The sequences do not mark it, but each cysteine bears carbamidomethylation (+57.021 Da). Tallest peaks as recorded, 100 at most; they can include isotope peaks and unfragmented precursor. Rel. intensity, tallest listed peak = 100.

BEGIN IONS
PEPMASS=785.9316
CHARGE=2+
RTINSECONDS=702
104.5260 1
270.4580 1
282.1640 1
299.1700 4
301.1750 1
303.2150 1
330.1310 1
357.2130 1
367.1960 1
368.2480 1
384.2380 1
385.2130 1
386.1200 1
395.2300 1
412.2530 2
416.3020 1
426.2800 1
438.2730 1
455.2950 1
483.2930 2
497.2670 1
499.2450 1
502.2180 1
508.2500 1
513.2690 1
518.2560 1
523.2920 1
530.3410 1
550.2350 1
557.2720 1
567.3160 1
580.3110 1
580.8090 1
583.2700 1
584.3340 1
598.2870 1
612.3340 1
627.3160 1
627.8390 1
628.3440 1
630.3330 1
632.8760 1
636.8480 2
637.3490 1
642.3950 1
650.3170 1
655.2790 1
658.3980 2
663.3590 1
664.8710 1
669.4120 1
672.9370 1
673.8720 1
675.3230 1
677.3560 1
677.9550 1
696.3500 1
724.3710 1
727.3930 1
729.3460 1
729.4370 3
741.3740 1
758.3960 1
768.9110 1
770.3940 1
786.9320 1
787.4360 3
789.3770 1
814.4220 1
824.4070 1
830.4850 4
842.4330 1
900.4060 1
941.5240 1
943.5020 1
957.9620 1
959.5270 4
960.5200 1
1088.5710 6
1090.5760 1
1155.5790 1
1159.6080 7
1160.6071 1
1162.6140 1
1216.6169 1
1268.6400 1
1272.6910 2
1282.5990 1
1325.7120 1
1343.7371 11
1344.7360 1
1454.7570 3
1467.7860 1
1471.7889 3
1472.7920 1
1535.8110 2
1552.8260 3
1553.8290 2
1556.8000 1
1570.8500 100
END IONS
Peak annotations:
  299.17 b3
  303.22 y2
  330.13 int. AEE
  395.23 b4-NH3
  412.25 b4
  416.30 y3
  455.30 a5
  483.29 b5
  530.34 y4
  580.31 y10++
  612.33 b6
  627.84 y11-H2O++
  636.85 y11++
  637.35 y11++ isotope
  658.40 y5
  663.36 y12-H2O++
  727.39 y13-H2O++
  729.44 y6
  741.37 b7
  830.49 y7
  842.43 b8
  941.52 y8-H2O
  959.53 y8
  1088.57 y9
  1159.61 y10
  1160.61 y10 isotope
  1268.64 b12
  1272.69 y11
  1325.71 y12-H2O
  1343.74 y12
  1344.74 y12 isotope
  1454.76 y13-NH3
  1471.79 y13
  1472.79 y13 isotope
  1570.85 precursor
Rank 1: VQALAEETAQNLKR, probability 99%
Theoretical neutral mass: 1569.8475 Da; Precursor error: +0.7 ppm; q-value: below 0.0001; From protein: Exocyst complex component 8 (Exoc8, Q6PGF7); Order not shown by the fragments: K13-R14

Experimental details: Taxon: Mus musculus. Experimental condition: extract: BONCAT-labelled protein enrichment (DBCO beads). Proteins were digested with trypsin. Measurements were performed with timsTOF Pro as the instrument.